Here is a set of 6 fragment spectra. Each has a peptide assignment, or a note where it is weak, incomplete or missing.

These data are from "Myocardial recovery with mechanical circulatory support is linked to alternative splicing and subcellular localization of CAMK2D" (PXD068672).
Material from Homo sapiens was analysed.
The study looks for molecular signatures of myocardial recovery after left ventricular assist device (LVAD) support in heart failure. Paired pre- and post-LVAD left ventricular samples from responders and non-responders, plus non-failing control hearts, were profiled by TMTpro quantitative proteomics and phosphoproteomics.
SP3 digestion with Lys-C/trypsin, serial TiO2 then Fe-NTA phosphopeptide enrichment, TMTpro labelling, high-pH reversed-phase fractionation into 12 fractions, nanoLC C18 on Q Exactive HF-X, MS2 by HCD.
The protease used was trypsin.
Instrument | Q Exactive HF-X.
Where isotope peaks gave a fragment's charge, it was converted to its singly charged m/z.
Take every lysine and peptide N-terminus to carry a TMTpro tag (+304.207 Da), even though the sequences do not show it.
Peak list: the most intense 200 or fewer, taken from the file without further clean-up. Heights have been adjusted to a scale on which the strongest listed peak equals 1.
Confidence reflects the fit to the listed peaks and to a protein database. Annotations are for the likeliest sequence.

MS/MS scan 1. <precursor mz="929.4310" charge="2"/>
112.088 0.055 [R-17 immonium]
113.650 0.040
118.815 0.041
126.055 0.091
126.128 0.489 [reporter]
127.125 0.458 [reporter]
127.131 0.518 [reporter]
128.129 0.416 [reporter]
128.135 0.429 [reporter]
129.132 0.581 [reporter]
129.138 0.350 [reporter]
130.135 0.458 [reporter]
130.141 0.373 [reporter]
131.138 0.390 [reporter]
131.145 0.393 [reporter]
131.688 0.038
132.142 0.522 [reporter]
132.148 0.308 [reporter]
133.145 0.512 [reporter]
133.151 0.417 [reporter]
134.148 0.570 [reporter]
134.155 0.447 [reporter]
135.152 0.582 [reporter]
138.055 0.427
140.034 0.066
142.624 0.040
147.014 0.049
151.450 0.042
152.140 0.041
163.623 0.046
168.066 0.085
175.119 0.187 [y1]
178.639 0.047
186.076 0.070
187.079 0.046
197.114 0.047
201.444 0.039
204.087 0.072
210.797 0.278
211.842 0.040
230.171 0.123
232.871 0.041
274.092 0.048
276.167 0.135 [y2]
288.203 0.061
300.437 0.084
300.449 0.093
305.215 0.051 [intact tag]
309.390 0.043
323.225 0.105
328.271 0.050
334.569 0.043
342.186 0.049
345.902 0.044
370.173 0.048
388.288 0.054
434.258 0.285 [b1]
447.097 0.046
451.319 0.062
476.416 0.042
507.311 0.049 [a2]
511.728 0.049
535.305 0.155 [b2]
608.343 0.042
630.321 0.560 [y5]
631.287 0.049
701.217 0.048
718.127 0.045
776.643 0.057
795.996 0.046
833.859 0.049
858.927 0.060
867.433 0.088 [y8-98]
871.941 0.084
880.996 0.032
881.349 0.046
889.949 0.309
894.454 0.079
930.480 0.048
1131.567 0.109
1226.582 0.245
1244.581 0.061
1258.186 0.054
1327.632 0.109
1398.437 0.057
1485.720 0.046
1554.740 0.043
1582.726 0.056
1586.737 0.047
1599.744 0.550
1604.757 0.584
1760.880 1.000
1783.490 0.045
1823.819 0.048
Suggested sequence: ETPSSSPAS(ph)PQETR (tentative) or ETPSSS(ph)PASPQETR (doubtful) or ETPSS(ph)SPASPQETR (doubtful) or ETPS(ph)SSPASPQETR (doubtful)
Too few site-determining ions to place the modification firmly.

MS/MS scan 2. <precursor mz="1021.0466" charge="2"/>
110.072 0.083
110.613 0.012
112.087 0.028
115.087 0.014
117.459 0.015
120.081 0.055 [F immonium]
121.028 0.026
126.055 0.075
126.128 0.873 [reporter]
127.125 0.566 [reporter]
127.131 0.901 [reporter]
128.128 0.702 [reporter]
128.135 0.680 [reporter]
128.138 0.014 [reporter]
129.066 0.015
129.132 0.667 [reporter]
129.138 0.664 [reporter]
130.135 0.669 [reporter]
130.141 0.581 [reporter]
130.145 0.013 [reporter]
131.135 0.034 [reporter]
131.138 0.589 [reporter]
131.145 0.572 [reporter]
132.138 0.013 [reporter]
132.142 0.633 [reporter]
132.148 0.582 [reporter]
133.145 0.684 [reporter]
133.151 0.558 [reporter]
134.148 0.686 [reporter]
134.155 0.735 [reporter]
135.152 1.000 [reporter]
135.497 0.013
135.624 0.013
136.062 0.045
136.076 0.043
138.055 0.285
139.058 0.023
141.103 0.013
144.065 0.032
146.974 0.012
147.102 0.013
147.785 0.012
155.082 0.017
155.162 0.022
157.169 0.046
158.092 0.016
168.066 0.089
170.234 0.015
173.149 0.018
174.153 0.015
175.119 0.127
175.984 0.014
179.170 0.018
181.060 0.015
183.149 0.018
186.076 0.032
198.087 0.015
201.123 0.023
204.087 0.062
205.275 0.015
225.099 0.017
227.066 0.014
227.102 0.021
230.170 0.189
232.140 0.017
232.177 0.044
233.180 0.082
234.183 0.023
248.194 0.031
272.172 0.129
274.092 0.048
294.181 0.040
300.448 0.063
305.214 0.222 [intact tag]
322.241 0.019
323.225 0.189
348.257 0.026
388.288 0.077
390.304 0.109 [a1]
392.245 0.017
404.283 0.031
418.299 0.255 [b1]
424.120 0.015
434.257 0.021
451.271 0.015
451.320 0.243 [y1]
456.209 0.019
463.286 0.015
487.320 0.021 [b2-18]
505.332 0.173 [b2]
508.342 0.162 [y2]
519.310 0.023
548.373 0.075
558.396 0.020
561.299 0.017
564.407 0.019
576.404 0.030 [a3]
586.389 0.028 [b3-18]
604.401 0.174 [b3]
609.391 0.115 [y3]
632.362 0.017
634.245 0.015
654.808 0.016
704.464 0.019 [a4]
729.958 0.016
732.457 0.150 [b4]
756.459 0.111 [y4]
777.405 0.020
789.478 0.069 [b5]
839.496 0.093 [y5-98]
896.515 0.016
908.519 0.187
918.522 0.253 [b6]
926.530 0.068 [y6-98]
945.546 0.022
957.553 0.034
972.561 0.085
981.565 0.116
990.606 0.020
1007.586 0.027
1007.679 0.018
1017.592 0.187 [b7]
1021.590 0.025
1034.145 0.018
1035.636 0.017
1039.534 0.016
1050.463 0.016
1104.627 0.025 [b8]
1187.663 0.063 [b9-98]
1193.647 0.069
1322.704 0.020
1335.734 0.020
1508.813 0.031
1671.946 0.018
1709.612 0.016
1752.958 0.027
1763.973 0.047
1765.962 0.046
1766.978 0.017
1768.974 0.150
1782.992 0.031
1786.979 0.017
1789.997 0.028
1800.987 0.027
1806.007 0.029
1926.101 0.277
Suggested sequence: LSVQGEVST(ph)FTGK (confident)

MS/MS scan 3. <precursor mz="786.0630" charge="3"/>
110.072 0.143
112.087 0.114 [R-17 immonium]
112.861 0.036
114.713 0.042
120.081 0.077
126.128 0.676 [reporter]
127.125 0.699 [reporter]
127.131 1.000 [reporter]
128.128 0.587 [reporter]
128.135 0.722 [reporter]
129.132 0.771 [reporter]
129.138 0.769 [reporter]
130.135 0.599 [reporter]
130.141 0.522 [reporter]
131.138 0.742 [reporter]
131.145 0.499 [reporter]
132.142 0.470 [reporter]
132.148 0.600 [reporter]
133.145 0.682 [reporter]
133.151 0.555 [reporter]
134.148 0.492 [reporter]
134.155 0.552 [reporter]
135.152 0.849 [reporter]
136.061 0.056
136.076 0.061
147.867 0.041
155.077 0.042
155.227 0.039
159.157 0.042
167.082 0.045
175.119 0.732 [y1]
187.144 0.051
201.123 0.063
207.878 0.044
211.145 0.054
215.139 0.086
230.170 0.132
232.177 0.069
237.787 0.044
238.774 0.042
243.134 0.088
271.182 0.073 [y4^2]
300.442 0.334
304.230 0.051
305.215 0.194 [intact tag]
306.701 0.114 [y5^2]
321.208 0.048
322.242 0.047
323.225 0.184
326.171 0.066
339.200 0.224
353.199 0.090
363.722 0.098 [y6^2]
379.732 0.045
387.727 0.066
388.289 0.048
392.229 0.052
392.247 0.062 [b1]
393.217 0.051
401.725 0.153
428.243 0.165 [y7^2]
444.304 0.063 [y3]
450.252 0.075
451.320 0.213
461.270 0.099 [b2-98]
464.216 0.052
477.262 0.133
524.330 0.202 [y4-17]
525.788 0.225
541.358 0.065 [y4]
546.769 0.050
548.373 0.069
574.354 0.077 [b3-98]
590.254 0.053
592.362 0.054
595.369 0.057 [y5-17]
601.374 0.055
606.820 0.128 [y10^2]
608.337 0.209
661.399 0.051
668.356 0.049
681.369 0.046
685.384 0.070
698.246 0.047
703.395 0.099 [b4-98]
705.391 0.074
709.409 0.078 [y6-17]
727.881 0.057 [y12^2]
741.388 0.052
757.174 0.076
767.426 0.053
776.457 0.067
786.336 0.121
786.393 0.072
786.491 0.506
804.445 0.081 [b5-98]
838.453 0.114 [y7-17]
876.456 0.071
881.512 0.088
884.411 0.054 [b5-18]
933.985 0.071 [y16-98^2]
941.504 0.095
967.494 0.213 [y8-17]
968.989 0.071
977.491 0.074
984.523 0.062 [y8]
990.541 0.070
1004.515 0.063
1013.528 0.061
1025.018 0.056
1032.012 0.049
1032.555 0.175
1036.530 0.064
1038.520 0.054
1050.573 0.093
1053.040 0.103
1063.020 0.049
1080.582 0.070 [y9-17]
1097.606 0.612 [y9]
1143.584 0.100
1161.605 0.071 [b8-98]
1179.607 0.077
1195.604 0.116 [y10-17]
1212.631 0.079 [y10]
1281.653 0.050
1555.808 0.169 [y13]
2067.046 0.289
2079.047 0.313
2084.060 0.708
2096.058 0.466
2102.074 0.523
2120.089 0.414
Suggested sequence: SS(ph)LETLEDIEENAPLRR (fairly confident)

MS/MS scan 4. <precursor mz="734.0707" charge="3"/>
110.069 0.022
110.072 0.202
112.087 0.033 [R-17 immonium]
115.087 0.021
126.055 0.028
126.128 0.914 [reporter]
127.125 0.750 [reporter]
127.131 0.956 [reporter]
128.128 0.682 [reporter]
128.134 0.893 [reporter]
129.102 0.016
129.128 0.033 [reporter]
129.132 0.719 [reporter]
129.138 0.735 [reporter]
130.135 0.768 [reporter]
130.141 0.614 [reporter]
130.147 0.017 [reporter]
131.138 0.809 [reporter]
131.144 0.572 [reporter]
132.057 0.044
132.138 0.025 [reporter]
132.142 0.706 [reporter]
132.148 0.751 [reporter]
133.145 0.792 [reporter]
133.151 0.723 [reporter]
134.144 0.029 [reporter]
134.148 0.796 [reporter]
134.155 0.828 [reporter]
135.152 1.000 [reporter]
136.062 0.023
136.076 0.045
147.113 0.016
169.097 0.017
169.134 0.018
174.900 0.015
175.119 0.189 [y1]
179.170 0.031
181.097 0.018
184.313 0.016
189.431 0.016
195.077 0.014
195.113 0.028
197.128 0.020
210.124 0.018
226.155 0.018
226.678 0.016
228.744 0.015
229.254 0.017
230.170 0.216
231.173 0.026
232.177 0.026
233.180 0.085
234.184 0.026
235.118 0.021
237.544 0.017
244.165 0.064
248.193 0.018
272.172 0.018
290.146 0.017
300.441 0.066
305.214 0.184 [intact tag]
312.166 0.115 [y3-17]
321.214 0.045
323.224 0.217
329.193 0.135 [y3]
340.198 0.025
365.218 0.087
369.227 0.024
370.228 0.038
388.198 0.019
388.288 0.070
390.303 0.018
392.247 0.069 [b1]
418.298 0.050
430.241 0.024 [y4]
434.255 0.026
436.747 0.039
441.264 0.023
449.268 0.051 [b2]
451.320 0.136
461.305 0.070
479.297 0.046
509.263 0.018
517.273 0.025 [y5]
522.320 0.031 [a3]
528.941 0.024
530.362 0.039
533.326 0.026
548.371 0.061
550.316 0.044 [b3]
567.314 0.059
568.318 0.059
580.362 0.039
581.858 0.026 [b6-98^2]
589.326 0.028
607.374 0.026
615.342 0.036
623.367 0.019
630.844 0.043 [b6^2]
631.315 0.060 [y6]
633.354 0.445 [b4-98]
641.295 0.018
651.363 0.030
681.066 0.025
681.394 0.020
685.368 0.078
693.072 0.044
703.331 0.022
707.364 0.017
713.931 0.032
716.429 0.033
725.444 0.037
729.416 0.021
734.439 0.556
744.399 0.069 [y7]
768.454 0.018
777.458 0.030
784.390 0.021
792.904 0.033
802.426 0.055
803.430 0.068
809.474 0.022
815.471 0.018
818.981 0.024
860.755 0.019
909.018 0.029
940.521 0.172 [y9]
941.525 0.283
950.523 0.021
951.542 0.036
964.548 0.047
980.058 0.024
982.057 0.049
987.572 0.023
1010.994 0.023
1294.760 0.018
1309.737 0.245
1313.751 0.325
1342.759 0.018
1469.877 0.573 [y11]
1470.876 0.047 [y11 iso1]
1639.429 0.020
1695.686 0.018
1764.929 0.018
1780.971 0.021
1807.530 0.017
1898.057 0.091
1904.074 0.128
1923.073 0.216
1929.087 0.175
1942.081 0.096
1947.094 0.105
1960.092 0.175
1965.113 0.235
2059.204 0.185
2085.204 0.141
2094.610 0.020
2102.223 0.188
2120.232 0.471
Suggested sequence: SGTT(ph)PKPVINSTPGR (confident)

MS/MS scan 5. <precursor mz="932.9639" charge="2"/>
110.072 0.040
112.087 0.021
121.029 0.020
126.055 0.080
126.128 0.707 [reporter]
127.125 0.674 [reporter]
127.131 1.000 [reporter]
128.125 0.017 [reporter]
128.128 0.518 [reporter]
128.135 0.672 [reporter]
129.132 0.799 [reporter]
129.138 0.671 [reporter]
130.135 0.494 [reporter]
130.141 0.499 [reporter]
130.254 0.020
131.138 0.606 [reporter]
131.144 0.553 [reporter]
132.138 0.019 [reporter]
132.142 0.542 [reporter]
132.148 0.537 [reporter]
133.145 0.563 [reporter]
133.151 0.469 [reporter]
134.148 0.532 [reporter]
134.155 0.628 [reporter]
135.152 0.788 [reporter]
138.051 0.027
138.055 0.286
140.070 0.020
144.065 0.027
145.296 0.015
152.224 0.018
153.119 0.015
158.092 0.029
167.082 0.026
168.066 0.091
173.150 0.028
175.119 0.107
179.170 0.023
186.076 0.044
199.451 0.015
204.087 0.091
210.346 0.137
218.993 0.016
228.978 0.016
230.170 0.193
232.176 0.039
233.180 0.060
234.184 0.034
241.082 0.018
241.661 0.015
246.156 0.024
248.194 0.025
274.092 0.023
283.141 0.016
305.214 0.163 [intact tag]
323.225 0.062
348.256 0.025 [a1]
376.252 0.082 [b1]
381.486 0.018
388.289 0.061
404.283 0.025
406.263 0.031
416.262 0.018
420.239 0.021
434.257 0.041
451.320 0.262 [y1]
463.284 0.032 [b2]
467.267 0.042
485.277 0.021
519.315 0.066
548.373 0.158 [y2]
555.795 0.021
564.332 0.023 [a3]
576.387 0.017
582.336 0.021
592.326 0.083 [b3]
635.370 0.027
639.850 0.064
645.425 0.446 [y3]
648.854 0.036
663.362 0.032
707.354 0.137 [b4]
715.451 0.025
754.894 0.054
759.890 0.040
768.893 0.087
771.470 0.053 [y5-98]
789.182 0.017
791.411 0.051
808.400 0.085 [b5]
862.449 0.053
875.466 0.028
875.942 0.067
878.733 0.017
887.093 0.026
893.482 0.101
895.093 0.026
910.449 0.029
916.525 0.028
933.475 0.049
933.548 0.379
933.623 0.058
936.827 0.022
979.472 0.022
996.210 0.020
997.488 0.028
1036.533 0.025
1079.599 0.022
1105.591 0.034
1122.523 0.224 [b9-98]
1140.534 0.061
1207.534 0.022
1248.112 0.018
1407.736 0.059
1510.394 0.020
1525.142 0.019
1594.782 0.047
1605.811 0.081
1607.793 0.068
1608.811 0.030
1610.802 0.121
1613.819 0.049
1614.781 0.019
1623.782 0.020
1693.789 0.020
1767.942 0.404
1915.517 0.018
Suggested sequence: ASEDTTSGS(ph)PPK (fairly confident) or ASEDTTS(ph)GSPPK (doubtful) or ASEDTT(ph)SGSPPK (doubtful)
Too few site-determining ions to place the modification firmly.

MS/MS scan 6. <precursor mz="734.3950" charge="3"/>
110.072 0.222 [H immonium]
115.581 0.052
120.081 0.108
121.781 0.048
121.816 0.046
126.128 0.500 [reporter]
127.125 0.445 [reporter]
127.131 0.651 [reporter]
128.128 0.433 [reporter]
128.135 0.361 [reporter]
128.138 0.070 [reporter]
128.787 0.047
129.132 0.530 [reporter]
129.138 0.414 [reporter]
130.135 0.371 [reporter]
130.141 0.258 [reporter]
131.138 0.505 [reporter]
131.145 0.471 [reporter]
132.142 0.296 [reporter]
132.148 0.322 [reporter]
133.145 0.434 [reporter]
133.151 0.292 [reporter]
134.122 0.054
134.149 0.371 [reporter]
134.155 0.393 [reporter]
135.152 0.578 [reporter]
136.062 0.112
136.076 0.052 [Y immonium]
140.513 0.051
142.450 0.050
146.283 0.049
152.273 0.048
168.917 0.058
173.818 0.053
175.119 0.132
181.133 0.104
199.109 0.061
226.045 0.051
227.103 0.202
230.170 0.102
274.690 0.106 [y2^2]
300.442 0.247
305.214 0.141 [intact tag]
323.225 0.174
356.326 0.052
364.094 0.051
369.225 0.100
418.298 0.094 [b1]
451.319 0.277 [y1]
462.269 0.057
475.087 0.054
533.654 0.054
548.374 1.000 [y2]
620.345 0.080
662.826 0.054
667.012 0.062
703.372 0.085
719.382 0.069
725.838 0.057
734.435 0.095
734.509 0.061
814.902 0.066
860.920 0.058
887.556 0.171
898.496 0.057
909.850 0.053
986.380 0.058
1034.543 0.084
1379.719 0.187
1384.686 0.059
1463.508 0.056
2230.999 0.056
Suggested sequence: LKAAHS(ph)Y(ph)NPK (fairly confident)